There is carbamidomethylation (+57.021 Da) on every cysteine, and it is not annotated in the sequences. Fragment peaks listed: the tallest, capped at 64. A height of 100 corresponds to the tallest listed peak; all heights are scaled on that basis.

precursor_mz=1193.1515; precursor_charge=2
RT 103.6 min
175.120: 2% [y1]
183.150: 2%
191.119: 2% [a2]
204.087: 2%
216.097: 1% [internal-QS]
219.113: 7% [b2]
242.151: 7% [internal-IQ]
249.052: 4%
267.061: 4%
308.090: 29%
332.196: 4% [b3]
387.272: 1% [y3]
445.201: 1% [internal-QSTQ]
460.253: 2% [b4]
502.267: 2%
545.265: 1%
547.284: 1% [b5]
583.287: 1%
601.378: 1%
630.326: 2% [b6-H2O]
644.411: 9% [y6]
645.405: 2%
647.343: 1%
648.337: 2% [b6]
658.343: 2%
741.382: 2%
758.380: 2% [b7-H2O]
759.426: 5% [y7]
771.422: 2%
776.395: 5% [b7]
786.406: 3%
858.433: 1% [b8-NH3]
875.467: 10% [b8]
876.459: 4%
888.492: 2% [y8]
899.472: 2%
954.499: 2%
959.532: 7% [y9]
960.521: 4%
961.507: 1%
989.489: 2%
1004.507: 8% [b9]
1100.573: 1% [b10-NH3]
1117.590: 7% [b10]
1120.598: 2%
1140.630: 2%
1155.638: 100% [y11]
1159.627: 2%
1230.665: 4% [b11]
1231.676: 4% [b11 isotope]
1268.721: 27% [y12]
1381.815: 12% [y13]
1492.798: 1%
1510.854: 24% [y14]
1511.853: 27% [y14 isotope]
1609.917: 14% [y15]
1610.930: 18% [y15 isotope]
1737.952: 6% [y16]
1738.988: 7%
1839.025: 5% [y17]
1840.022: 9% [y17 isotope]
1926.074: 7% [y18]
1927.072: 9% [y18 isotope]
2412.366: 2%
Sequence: AFIQSTQVELLPVAEDSGLVLR, firm
Modified residues: none; Calculated mass: 2384.2951 Da; Error: -2.8 ppm; Intensity explained: 80%

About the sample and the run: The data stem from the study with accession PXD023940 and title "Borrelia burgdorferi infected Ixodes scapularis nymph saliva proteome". The protease here was trypsin. The mass spectrometer used for acquisition was Q Exactive.